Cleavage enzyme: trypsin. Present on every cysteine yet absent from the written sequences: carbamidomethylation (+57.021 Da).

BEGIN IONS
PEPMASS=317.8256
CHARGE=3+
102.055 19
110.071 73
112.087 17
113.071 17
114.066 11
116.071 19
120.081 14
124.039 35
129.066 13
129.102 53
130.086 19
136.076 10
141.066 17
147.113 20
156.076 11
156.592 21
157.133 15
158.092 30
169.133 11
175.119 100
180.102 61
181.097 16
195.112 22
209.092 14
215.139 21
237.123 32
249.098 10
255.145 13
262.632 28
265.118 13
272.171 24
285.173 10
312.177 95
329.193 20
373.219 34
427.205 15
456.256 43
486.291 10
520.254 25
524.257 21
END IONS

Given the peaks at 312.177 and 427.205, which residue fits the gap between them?
The observed gap, 115.028, agrees with the residue mass of aspartate (D), 115.027.

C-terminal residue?
It is arginine (R).

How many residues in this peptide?
A total of 8 residues.

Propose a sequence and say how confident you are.
NALEPDHR (high)

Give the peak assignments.
  175.119 y1
  312.177 y2
  156.592 y2^2
  427.205 y3
  524.257 y4
  262.632 y4^2
  158.092 a2
  102.055 immonium E
  110.071 immonium H
  112.087 immonium R-17

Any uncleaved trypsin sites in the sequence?
Zero missed sites.

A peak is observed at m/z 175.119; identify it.
m/z 175.119 is assigned as y1, that is, the last residue (R), charge 1+.